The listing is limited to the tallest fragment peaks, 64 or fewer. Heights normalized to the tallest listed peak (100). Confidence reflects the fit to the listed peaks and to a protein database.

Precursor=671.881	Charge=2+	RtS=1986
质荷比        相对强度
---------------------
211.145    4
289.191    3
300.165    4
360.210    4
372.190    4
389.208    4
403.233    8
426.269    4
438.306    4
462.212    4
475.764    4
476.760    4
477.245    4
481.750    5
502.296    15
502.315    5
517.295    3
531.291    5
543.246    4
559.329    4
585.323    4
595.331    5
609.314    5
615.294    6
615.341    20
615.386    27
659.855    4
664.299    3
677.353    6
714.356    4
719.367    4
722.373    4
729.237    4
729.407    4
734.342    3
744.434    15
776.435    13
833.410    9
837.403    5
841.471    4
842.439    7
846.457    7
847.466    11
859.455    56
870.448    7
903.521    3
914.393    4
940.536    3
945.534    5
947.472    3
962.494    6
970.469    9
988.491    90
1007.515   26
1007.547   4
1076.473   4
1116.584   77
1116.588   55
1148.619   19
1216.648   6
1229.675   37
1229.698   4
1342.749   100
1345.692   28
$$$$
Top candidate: LLKEDEIVIDR, confident
PTMs: none
Elemental formula: C59H103N15O20
Calculated mass: 1341.7504 Da
Backbone bonds with an ion: 8 of 10
Measured neutral mass: 1341.747 Da
Peptide ends: one end was not made by the enzyme
Residues the ladder does not order: I9-R11
Ions assigned:
| m/z | ion |
|---|---|
| 988.491 | y8 |
| 859.455 | y7 |
| 1116.588 | y9 |
| 1229.675 | y10 |
| 615.386 | y5 |
| 615.341 | y10^2+ |
| 502.296 | y4 |
| 744.434 | y6 |
| 970.469 | y8-H2O |
| 403.233 | y3 |
| 842.439 | y7-NH3 |
| 841.471 | b7 |
| 940.536 | b8 |

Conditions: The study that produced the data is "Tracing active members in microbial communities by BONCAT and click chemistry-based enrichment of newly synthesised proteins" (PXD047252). The study covers Saccharomyces cerevisiae and Escherichia coli str. K-12 substr. W3110. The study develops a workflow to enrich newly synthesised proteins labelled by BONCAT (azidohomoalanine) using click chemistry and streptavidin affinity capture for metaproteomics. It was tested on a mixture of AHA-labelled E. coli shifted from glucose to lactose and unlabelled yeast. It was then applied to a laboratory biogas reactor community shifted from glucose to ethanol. Experimental condition: extract: newly synthesised protein eluate (amino acid-blocked streptavidin beads). Digestion enzyme: trypsin. Instrument used: Bruker Daltonics timsTOF series.